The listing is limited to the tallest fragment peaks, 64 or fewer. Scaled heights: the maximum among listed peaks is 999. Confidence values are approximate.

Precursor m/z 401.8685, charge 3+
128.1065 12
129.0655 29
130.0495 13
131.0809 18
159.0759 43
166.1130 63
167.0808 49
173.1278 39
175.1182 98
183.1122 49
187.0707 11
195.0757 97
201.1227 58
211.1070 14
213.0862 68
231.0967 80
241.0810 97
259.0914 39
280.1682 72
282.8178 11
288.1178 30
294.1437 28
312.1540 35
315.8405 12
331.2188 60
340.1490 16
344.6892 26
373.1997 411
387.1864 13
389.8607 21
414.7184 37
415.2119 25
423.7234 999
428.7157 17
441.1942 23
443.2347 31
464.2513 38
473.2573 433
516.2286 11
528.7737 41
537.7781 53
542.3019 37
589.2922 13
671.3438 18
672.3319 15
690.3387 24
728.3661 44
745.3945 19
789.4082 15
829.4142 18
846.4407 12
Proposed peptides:
* EEVTGEVERR 99%
Mods: none
Elemental formula: C48H82N16O20
Monoisotopic mass: 1202.5891 Da
Precursor error: -4.5 ppm
Backbone bonds with an ion: 8 of 9
Order taken from the database: V7-E8
Peak assignments: 131.08 -> int(TG-CO), 159.08 -> int(TG), 166.11 -> y2^2+, 173.13 -> int(VT-CO), 175.12 -> y1, 183.11 -> int(VT-H2O), 187.07 -> int(GE), 201.12 -> int(VT), 231.10 -> a2, 241.08 -> b2-H2O, 259.09 -> b2, 280.17 -> y4^2+, 282.82 -> y7^3+, 288.12 -> int(TGE), 315.84 -> y8^3+, 331.22 -> y2, 340.15 -> b3-H2O, 344.69 -> y5^2+, 373.20 -> y6^2+, 387.19 -> int(EVTG), 414.72 -> y7-H2O^2+, 415.21 -> y7-NH3^2+, 423.72 -> y7^2+, 441.19 -> b4-H2O, 443.23 -> y3-NH3, 464.25 -> y8-H2O^2+, 473.26 -> y8^2+, 516.23 -> b5, 528.77 -> y9-H2O^2+, 537.78 -> y9^2+, 542.30 -> y4-NH3, 671.34 -> y5-NH3, 728.37 -> y6-NH3, 745.39 -> y6, 829.41 -> y7-NH3, 846.44 -> y7

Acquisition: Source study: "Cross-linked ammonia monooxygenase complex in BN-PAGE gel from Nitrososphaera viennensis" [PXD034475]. The sample was prepared from Nitrososphaera viennensis EN76. Sample details: strain: EN76; material: membrane protein complex (ammonia monooxygenase band); treatment: DSSO cross-linking; medium: freshwater medium with ammonium chloride and pyruvate, continuous culture; extract: DDM membrane extract, BN-PAGE band 7. The enzyme used for digestion was trypsin. Data were collected with HCD fragmentation on Q Exactive HF.